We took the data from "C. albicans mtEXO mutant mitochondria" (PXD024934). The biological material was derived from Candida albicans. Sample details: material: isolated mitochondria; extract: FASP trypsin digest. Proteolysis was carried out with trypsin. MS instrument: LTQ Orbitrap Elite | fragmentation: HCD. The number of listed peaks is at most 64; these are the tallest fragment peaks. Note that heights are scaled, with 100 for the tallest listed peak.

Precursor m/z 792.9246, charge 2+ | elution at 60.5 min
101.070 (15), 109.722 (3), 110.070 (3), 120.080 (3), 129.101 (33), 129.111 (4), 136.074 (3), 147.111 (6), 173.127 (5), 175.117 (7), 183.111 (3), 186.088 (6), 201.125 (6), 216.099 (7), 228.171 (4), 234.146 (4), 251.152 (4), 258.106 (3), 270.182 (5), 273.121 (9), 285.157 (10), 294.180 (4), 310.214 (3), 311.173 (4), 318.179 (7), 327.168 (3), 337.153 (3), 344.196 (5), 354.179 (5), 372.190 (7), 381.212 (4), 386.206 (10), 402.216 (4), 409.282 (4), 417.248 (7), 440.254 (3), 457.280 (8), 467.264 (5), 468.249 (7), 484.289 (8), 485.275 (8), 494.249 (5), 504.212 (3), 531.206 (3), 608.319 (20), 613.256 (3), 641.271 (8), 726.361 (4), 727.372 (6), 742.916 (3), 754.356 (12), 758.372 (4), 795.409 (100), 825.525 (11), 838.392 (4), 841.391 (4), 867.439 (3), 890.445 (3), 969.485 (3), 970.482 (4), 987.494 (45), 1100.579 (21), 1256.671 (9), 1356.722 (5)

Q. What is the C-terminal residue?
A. K (lysine).

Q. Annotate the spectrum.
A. y1 +K at 147.111, y2 +S at 234.146, y4 +HL at 484.289, y6 +NE at 727.372, y7 +Y at 890.445, y8 +P at 987.494, y8++ at 494.249, y9 +L at 1100.579, y11 +GV at 1256.671, b2 +LS at 201.125, b4 +QG at 386.206, b5 +V at 485.275, y8-H2O at 969.485, b2-H2O at 183.111, b3-H2O at 311.173, b5-H2O at 467.264, b5-NH3 at 468.249, a2 at 173.127, a5 at 457.280, internal GVL at 270.182, internal SQG at 273.121, internal QGV at 285.157, internal VLP at 310.214, internal SQGV at 372.190, internal PYNE at 504.212, internal PYNEH at 641.271, internal PYNEHL at 754.356, Q immonium at 101.070, H immonium at 110.070, Y immonium at 136.074, y8-H2O M+1 at 970.482

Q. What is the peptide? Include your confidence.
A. LSQGVLPYNEHLSK, firm
Apparently also in the isolation window: VKDSDNVPVLVVGNK, charge 2, m/z 791.95; its peaks: b2 at 228.171, y3 at 318.179, y4 at 417.248, b7 at 758.372, y8 at 825.525